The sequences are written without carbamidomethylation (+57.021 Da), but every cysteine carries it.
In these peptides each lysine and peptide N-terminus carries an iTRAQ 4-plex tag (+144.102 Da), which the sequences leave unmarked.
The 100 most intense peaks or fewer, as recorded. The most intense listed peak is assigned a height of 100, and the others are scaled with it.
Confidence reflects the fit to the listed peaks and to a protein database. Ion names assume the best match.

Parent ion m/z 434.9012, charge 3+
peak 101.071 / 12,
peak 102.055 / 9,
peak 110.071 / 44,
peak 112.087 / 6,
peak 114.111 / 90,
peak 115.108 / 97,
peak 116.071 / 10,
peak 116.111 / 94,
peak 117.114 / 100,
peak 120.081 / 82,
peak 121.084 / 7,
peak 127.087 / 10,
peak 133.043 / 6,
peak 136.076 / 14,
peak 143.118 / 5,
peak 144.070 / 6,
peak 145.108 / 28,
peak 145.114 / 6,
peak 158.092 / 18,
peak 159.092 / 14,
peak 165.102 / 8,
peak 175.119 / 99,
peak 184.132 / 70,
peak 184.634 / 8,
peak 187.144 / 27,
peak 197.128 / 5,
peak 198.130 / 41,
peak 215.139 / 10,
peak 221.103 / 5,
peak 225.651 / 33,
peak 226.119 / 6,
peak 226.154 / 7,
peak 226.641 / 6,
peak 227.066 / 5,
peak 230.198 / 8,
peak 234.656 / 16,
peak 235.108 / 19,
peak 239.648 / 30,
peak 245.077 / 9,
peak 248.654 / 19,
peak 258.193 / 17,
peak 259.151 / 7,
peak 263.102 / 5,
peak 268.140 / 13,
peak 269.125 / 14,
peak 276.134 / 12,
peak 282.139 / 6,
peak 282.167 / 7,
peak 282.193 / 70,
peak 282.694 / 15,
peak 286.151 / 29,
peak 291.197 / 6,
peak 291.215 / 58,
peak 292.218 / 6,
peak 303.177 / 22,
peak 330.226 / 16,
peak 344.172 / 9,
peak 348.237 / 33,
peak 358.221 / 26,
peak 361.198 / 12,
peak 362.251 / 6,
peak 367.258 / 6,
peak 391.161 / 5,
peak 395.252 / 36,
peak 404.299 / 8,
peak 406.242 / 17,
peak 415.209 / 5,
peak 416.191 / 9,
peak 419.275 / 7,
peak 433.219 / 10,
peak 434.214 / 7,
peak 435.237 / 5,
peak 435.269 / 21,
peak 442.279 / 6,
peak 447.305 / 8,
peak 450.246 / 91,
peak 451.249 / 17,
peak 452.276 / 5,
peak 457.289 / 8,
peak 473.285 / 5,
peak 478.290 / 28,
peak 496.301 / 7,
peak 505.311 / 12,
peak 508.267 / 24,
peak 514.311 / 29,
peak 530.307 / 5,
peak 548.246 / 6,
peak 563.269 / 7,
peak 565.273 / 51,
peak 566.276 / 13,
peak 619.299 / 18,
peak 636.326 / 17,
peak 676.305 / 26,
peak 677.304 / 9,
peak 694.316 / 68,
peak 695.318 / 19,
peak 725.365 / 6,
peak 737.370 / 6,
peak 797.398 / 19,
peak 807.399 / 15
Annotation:
  175.119 y1
  303.177 y2
  450.246 y3
  565.273 y4
  694.316 y5
  807.399 y6
  258.193 b1
  395.252 b2
  198.130 b2++
  496.301 b3
  248.654 b3++
  158.092 y1-NH3
  286.151 y2-NH3
  433.219 y3-NH3
  548.246 y4-NH3
  676.305 y5-H2O
  478.290 b3-H2O
  239.648 b3-H2O++
  230.198 a1
  367.258 a2
  187.144 int TL-CO
  197.128 int TL-H2O
  215.139 int TL
  227.066 int ED-H2O
  235.108 int DF-CO
  245.077 int ED
  263.102 int DF
  276.134 int FQ
  391.161 int DFQ
  101.071 imm Q
  102.055 imm E
  110.071 imm H
  112.087 imm R-NH3
  120.081 imm F
  145.108 cleaved tag
  114.111 tag reporter
  115.108 tag reporter
  116.111 tag reporter
  117.114 tag reporter
  121.084 imm F isotope
  451.249 y3 isotope
  566.276 y4 isotope
  677.304 y5-H2O isotope
  695.318 y5 isotope
Suggested sequence: IHTLEDFQR
Match probability: 0.99
Calculated mass: 1301.6850 Da | Error: -2.5 ppm | Cleavages seen: 8 of 8 | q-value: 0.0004 | Observed mass: 1301.682 Da | Residues whose order the peaks leave open: none

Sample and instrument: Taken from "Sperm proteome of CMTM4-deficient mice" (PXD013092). Species: Mus musculus. Sample details: material: sperm; itraq mix: Cmtm4 knockout and wild type. The proteins were cleaved with trypsin. Spectra from Q Exactive.